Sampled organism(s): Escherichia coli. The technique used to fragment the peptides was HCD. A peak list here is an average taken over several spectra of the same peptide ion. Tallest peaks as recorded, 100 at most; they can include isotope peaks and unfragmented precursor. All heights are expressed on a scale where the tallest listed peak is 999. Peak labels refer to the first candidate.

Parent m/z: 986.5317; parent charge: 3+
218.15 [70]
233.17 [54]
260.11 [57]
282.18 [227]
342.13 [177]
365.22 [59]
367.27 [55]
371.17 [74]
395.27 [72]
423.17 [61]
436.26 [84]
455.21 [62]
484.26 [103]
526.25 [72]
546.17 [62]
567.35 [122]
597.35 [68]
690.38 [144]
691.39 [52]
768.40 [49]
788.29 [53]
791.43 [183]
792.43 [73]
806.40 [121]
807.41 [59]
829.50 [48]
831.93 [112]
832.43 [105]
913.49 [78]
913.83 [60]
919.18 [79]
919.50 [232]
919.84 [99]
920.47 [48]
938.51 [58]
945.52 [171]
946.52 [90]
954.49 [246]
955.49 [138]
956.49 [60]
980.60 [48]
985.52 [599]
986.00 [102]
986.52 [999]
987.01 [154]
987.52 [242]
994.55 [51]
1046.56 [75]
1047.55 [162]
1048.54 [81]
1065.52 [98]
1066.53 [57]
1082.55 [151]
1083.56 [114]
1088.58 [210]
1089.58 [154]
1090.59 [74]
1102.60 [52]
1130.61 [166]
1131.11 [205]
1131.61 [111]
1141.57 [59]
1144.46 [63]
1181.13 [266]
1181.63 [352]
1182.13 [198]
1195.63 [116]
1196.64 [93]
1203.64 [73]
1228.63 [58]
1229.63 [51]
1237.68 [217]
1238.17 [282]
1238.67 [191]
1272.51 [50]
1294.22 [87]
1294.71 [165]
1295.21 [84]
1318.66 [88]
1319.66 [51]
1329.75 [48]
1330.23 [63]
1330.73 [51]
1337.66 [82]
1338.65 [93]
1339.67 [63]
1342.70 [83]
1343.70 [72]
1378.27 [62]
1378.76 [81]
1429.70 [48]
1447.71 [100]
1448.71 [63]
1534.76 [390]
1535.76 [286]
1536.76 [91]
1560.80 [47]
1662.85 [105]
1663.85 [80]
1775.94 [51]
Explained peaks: y2 +AK 218.15, y3 +F 365.22, y4 +A 436.26, y9 945.52, y10 +T 1046.56, y14 1534.76, y15 +K 1662.85, y15 2+ 831.93, y16 +I 1775.94, y18 2+ +IV 994.55, y21 2+ +GNT 1130.61, y22 2+ +T 1181.13, y23 2+ +L 1237.68, y24 2+ +L 1294.22, y25 2+ +A 1329.75, y26 2+ +P 1378.27, y26 3+ 919.18, b4 371.17, b5 +L 484.26, b6 +L 597.35, int. PAL 282.18, int. PS[+27.9949]E 342.13, int. PALL 395.27, y15 2+ 13C 832.43, y26 3+ 13C 919.50, y26 3+ 13C2 919.84, y9 13C 946.52, y21 2+ 13C 1131.11, y21 2+ 13C2 1131.61, y22 2+ 13C 1181.63, y22 2+ 13C2 1182.13, y23 2+ 13C 1238.17, y23 2+ 13C2 1238.67, y24 2+ 13C 1294.71, y24 2+ 13C2 1295.21, y25 2+ 13C 1330.23, y25 2+ 13C2 1330.73, y26 2+ 13C 1378.76, y14 13C 1535.76, y14 13C2 1536.76, y15 13C 1663.85
Top candidate: MAPALLTGNTIVIKPS[+27.9949]EFTPNNAIAFAK (confident)
Mods: formylation on S16; Chemical formula: C135H217N33O39S; Calculated mass: 2956.5732 Da; Cleavages seen: 15 of 27; Species: Escherichia coli; Order taken from the database: M1-A2, G8-T10, I11-V12, P15-F18, P20-I24, A27-K28